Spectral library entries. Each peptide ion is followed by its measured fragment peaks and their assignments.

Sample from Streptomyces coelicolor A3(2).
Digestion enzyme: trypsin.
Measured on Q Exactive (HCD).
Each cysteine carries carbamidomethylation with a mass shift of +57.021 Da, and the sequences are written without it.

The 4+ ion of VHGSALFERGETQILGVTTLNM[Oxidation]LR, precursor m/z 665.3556
101.071 = 1433 imm. Q
110.071 = 7363 imm. H
120.080 = 2123 imm. F
129.101 = 3230
130.086 = 878
136.075 = 524
143.117 = 487
158.091 = 726 y1-17
164.118 = 701
166.060 = 5000
175.118 = 3374 y1
183.112 = 512 internal VT-18
185.092 = 1672
185.128 = 492 internal AL
187.143 = 1440 internal TL-28
195.087 = 628 internal HG
199.179 = 626
201.123 = 609 internal VT
209.139 = 2087 a2
215.138 = 649 internal TL
220.106 = 3862
237.133 = 10000 b2
240.133 = 549 internal GVT-18
258.143 = 649 internal GVT
294.153 = 786 b3
414.721 = 484
468.252 = 529
485.279 = 3328 y4-64
549.276 = 3899 y4
565.307 = 751 b6
592.292 = 673 b11^2
593.287 = 754
598.361 = 3530 y5-64
630.387 = 586
633.814 = 860 b12-18^2
642.814 = 820 b12^2
648.308 = 617
651.331 = 1801
657.320 = 2147
657.813 = 1495
662.361 = 2681 y5
689.331 = 587
689.837 = 1500
697.843 = 1572 b13-18^2
698.348 = 2267 b13-18^2 M+1
699.410 = 3975 y6-64
706.843 = 8433 b13^2
713.854 = 701
729.454 = 653
749.389 = 479
749.896 = 634
763.392 = 6064 b14^2
763.881 = 2642
764.409 = 2014
800.456 = 5161 y7-64
819.934 = 602 b15^2
848.431 = 2482 b16^2
864.459 = 3435 y7
956.541 = 4031 y9-64
1020.544 = 2008 y9
1132.548 = 648
1176.549 = 1571
1177.559 = 1644
1262.627 = 483
Reliability: confident, 99%

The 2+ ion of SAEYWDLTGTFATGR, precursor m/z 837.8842
101.071 = 1047
103.884 = 767
107.996 = 779
110.071 = 1134
115.086 = 1984
120.080 = 10000 imm. F
120.478 = 816
128.920 = 723
129.102 = 6460
130.085 = 1713
131.080 = 5151 a2
133.287 = 771
136.075 = 4836 imm. Y
141.101 = 948
143.080 = 4390
143.117 = 1409
147.112 = 1324
159.075 = 7749 b2
159.089 = 2249 imm. W
159.474 = 970
162.761 = 769
171.111 = 1107
173.128 = 880
175.118 = 1884 y1
179.877 = 886
181.357 = 902
198.086 = 1153
201.122 = 1857 internal DL-28
214.117 = 6699
229.117 = 1022 internal DL
233.162 = 5479
261.158 = 1146
272.121 = 1257
274.117 = 1294
284.121 = 3774
286.140 = 961
288.116 = 4854 b3
313.184 = 1248
343.158 = 1155
383.192 = 1143
418.261 = 1047
489.303 = 923
588.367 = 1273
652.342 = 1262 y6
699.451 = 1177
709.354 = 5527 y7
810.403 = 5859 y8
871.476 = 9937
923.482 = 5244 y9
923.925 = 946
924.499 = 1175
972.525 = 4941
973.546 = 948
1010.025 = 1451
1038.509 = 5356 y10
1071.595 = 1522
1075.600 = 1231
1224.585 = 3247 y11
1575.144 = 1041
Reliability: confident, 99%